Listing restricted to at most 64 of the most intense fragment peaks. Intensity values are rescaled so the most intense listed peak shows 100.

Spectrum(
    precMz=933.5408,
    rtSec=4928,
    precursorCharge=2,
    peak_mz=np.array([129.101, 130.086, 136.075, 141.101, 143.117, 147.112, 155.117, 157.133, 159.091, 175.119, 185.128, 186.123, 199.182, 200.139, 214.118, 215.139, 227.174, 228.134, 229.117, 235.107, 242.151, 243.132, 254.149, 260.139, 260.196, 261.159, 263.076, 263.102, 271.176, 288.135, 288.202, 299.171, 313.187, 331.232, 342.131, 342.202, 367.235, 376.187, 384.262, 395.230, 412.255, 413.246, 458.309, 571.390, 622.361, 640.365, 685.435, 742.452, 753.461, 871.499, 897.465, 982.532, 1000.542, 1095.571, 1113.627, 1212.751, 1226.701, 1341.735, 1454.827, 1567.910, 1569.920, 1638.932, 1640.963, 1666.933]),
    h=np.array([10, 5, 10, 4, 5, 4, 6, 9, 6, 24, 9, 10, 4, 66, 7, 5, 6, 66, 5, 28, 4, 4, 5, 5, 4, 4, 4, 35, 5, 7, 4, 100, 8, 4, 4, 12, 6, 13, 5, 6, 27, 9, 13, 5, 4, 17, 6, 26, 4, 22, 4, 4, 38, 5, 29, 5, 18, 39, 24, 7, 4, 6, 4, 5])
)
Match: [+57.0215]-GLALLDLIEEGNLGLIR (prob. 0.70)
Neutral mass: 1865.067 Da
Peak annotations: 175.119 (y1) | 288.202 (y2) | 458.309 (y4) | 571.390 (y5) | 685.435 (y6) | 742.452 (y7) | 871.499 (y8) | 1000.542 (y9) | 1113.627 (y10) | 1226.701 (y11) | 1341.735 (y12) | 1454.827 (y13) | 1567.910 (y14) | 1638.932 (y15) | 228.134 (b2) | 299.171 (b3) | 412.255 (b4) | 640.365 (b6) | 384.262 (y3-NH3) | 982.532 (y9-H2O) | 622.361 (b6-H2O) | 200.139 (a2) | 271.176 (a3) | 157.133 (internal LA-CO) | 185.128 (internal LA) | 199.182 (internal LL-CO) | 215.139 (internal IE-CO) | 227.174 (internal LL) | 229.117 (internal LD) | 243.132 (internal IE) | 342.202 (internal LLD)

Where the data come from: The sample was obtained from Escherichia coli. The protease used was trypsin. Fragmentation was carried out by HCD, with Q Exactive as the instrument.